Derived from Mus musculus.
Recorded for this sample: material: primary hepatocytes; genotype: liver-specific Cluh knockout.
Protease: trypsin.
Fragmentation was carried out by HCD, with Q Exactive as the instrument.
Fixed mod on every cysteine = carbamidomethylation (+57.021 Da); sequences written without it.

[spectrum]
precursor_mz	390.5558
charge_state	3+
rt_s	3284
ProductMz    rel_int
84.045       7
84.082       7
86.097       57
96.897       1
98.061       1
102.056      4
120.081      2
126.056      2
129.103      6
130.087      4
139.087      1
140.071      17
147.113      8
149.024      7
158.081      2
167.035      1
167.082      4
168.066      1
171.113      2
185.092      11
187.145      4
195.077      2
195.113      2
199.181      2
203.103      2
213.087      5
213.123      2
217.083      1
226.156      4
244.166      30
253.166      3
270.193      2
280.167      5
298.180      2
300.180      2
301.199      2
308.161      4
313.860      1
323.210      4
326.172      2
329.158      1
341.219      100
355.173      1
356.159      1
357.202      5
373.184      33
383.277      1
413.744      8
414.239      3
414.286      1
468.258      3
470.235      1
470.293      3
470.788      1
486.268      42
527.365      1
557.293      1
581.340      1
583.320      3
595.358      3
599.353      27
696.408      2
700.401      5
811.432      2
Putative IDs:
1. ETLLRTDPPK 99%
Mods: none | Mass error: +0.3 ppm | Matched intensity: 73% | Bond coverage: 7 of 9 | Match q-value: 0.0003 | Precursor neutral mass: 1168.646 Da
Peak annotations: 147.113: y1; 244.166: y2; 341.219: y3; 171.113: y3²⁺; 557.293: y5; 357.202: y6²⁺; 413.744: y7²⁺; 313.860: y8³⁺; 129.103: y1-H2O; 130.087: y1-NH3; 226.156: y2-H2O; 323.210: y3-H2O; 213.087: b2-H2O; 326.172: b3-H2O; 595.358: b5-H2O; 298.180: b5-H2O²⁺; 696.408: b6-H2O; 811.432: b7-H2O; 102.056: a1; 203.103: a2; 195.113: internal PP; 217.083: internal TD; 270.193: internal LR; 355.173: internal RTD-H2O; 373.184: internal RTD; 383.277: internal LLR; 470.235: internal RTDP; 486.268: internal LRTD; 84.045: imm(E-H2O); 84.082: imm(K-NH3); 86.097: imm(L/I)